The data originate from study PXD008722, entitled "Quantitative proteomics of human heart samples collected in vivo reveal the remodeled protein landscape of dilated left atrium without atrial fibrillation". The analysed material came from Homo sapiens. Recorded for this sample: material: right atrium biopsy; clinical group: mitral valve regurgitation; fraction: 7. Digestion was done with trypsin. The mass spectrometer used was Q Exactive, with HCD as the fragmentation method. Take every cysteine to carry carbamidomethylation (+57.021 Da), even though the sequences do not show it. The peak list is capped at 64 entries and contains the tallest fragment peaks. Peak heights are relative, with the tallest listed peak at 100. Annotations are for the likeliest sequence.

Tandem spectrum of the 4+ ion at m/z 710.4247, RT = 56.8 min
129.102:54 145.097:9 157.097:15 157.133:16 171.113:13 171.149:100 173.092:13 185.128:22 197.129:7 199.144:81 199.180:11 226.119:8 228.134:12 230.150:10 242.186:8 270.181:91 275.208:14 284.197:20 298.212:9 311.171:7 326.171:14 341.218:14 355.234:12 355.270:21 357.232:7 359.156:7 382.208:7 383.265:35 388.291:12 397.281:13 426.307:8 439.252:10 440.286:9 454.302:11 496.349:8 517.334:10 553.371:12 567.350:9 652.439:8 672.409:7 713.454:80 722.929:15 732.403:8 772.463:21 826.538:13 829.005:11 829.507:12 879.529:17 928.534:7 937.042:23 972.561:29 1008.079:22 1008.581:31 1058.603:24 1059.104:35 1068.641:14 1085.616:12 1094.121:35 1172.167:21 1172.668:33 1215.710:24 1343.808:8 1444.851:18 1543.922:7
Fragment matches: 275.208 y_2 +KK, 388.291 y_3 +L, 517.334 y_4 +E, 713.454 y_6 +PV, 357.232 y_6^2+, 826.538 y_7 +L, 1068.641 y_9 +NQ, 1215.710 y_10 +F, 1343.808 y_11 +K, 672.409 y_11^2+, 1444.851 y_12 +T, 722.929 y_12^2+, 1543.922 y_13 +V, 772.463 y_13^2+, 829.005 y_14^2+ +L, 879.529 y_15^2+ +T, 937.042 y_16^2+ +D, 972.561 y_17^2+ +A, 1008.079 y_18^2+ +A, 1058.603 y_19^2+ +T, 1094.121 y_20^2+ +A, 1172.167 y_22^2+ +GV, 199.144 b_2 +VV, 270.181 b_3 +A, 383.265 b_4 +L, 496.349 b_5 +I, 553.371 b_6 +G, 652.439 b_7 +V, 129.102 y_1-H2O, 928.534 y_16-NH3^2+, 1085.616 y_20-NH3^2+, 171.149 a_2, 242.186 a_3, 355.270 a_4, 145.097 AT-CO internal, 157.097 GV internal, 157.133 AL-CO internal, 171.113 VA internal, 173.092 AT internal, 185.128 AL internal, 197.129 PV internal, 228.134 GVA internal, 230.150 TK internal, 284.197 VAL internal, 298.212 ALI internal, 326.171 PVE internal, 341.218 IGVA internal, 355.234 ALIG internal, 359.156 TAAD internal, 397.281 VALI internal, 439.252 LPVE internal, 567.350 PVELK internal, 829.507 y_14^2+ isotope, 1008.581 y_18^2+ isotope, 1059.104 y_19^2+ isotope, 1172.668 y_22^2+ isotope
Shortlist: {"VVALIGVATAADTLVTKFNQLPVELKK": "very strong"}
Chemical formula: C131H224N32O37
Error: +2.3 ppm
Share of listed intensity explained: 95%
Bond coverage: 22 of 26
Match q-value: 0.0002
Source protein: Palmitoyl-protein thioesterase ABHD10, mitochondrial (ABHD10, Q9NUJ1)
Position in protein: 169-195
Taxon: Homo sapiens
Neutral mass: 2837.670 Da